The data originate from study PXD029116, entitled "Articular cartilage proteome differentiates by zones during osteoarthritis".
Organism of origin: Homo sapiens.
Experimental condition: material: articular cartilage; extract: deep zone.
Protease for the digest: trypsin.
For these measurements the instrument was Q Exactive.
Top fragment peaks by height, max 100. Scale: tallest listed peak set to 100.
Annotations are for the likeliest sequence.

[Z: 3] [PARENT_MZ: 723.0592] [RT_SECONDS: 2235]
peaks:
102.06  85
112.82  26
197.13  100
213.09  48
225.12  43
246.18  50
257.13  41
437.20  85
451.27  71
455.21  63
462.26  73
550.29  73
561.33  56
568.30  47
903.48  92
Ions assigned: {"y2 +VK": 246.18, "y4 +SE": 462.26, "y5 +V": 561.33, "y9": 903.48, "b2 +[Gln->pyro-Glu]-QI": 225.12, "b4 +ET": 455.21, "b5 +L": 568.30, "b4-H2O": 437.20, "b5-H2O": 550.29, "a2": 197.13, "internal-QQ": 257.13, "imm. E": 102.06}
Match: [Gln->pyro-Glu]-QIETLQQLVEVDGGIVSEVK
Match confidence: fairly confident
Modifications: cyclisation to pyroglutamate on the N-terminus
Explained intensity: 85%
Cleavages seen: 7 of 19
Source protein: Angiopoietin-related protein 2 (ANGPTL2, Q9UKU9)
Protein's organism: Homo sapiens
Observed mass: 2166.156 Da
Stretches of unproven order: Q1-I2, E3-T4, Q6-V11, D12-I15, S17-E18, V19-K20